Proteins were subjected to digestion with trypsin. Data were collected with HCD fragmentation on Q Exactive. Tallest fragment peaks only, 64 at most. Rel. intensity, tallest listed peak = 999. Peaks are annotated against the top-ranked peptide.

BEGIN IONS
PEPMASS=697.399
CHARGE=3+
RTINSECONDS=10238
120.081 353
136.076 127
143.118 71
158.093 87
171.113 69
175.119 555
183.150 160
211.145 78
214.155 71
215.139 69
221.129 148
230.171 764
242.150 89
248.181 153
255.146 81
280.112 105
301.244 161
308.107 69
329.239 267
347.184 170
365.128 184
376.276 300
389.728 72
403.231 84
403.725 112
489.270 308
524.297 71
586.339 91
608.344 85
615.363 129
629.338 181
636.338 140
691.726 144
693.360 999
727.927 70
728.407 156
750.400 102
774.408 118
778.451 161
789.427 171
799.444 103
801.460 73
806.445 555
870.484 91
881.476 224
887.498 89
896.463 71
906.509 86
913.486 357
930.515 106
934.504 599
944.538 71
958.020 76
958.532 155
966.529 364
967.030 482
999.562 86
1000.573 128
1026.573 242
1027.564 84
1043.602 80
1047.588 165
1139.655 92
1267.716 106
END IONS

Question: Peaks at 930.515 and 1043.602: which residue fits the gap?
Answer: A residue mass of 113.084, that of leucine or isoleucine (L/I), matches the observed gap of 113.087.

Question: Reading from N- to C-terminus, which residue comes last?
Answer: That is arginine (R).

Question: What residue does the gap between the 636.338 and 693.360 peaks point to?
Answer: The difference is 57.022, which corresponds to glycine (G), residue mass 57.021.

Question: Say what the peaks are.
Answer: 175.119 -> y1 +R, 403.231 -> y3 +VE, 930.515 -> y8, 1043.602 -> y9 +L, 727.927 -> y13^2+, 801.460 -> y14^2+ +F, 881.476 -> y15^2+ +C[Carbamidomethyl], 329.239 -> b1 +[TMT6plex]-V, 489.270 -> b2 +C[Carbamidomethyl], 636.338 -> b3 +F, 693.360 -> b4 +G, 806.445 -> b5 +I, 934.504 -> b6 +Q, 1047.588 -> b7 +L, 958.532 -> b15^2+, 158.093 -> y1-NH3, 629.338 -> y5-NH3, 728.407 -> y6-NH3, 799.444 -> y7-NH3, 913.486 -> y8-NH3, 1026.573 -> y9-NH3, 1139.655 -> y10-NH3, 1267.716 -> y11-NH3, 301.244 -> a1, 608.344 -> a3, 778.451 -> a5, 906.509 -> a6, 691.726 -> prec-NH3^3+, 143.118 -> internal GI-CO, 171.113 -> internal GI, 214.155 -> internal IQ-CO, 242.150 -> internal IQ, 280.112 -> internal C[Carbamidomethyl]F-CO, 308.107 -> internal C[Carbamidomethyl]F, 365.128 -> internal C[Carbamidomethyl]FG, 120.081 -> imm. F, 230.171 -> whole tag

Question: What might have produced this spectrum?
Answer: [TMT6plex]-VC[Carbamidomethyl]FGIQLLNAVSRVER
Estimated confidence: 99%
Alternative assignments: nothing close

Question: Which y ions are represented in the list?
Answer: y1, y3, y8, y9, y13, y14 and y15.

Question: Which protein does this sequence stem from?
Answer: Monoglyceride lipase (MGLL, Q99685), residues 207 to 222.